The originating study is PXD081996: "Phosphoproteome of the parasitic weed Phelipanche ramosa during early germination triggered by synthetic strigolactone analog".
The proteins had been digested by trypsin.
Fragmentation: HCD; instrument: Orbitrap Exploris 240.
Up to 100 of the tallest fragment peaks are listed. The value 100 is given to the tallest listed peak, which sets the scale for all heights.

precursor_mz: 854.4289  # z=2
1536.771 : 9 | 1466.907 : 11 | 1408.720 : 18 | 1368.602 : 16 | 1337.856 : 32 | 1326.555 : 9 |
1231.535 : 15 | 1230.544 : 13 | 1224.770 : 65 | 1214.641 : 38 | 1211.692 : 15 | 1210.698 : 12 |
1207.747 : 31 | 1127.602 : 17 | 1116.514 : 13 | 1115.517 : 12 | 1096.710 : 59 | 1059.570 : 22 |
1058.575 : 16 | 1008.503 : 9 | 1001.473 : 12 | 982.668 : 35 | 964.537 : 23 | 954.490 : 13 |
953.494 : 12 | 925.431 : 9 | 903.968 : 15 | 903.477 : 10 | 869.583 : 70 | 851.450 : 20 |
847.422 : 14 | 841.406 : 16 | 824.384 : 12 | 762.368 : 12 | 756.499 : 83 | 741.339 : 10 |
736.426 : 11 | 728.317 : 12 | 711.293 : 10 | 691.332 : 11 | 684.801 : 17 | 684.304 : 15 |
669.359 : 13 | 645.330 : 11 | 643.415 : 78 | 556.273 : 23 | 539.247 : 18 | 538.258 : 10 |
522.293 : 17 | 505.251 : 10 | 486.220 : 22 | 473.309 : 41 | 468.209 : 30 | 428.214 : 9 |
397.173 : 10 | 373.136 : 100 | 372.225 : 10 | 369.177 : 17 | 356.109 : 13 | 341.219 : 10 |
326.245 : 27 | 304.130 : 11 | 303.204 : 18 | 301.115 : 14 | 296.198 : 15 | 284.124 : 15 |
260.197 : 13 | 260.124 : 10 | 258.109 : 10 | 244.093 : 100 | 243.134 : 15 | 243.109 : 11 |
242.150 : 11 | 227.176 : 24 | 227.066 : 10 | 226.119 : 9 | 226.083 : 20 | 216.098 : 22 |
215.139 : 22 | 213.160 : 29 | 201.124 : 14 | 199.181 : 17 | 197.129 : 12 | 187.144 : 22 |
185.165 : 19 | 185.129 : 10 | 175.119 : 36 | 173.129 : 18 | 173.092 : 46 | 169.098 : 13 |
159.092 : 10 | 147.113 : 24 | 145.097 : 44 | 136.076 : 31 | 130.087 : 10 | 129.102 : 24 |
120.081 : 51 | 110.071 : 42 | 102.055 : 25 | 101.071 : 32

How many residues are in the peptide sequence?
Peptide length = 15 residues.

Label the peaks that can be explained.
y1 +K 147.113; y2 +L 260.197; y4 +FD 522.293; y6 +TL 736.426; y7 +D 851.450; y8 +L 964.537; y9 +Y 1127.602; y10 +S 1214.641; b2 +TA 173.092; b3 +S 260.124; y1-18 129.102; y1-17 130.087; a2 145.097; F immonium 120.081; Y immonium 136.076

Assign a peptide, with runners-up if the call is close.
TASSFSYLDTLFDLK
P(correct): 0.99